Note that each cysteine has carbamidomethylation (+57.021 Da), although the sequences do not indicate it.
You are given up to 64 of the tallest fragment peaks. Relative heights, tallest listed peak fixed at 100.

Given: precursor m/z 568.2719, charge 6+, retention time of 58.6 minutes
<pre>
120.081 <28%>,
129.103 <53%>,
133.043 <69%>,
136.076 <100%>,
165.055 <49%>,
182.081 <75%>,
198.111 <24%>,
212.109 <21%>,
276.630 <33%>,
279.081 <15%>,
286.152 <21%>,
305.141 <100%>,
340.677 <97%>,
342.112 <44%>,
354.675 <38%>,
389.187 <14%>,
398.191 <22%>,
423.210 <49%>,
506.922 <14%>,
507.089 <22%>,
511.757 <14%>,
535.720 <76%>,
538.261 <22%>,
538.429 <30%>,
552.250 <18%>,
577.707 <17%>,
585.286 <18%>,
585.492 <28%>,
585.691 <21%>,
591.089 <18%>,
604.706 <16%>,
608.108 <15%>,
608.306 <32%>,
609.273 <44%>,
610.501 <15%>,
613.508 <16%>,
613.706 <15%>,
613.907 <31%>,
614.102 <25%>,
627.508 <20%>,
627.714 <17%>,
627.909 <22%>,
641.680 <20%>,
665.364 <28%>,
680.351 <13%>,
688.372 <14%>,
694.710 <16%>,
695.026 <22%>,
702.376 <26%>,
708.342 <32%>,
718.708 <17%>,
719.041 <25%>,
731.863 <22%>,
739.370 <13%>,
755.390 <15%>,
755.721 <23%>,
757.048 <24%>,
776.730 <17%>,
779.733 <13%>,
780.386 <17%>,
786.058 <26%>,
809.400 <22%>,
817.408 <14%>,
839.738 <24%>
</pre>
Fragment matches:
* 182.081 = y1 +Y
* 342.112 = y2 +C
* 755.390 = y17^3+
* 817.408 = y19^3+ +DA
* 286.152 = b2 +[Acetyl]-SR
* 423.210 = b3 +H
* 212.109 = b3^2+
* 552.250 = b4 +E
* 276.630 = b4^2+
* 609.273 = b5 +G
* 305.141 = b5^2+
* 708.342 = b6 +V
* 354.675 = b6^2+
* 398.191 = b7^2+ +S
* 535.720 = b9^2+ +CD
* 389.187 = b7-H2O^2+
* 680.351 = a6
* 120.081 = immonium F
* 133.043 = immonium C(cam)
* 136.076 = immonium Y
* 755.721 = y17^3+ M+1
Top candidate: [Acetyl]-SRHEGVSCDACLKGNFRGRRYKCLICY
How sure: 90%
Modifications: acetylation on the N-terminus; Molecular formula: C142H226N48O42S4; Bonds covered: 11 of 26; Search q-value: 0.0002; Neutral mass: 3403.588 Da

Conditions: The digestion used Asp-N. Fragmentation by HCD; spectra measured on Orbitrap Exploris 480.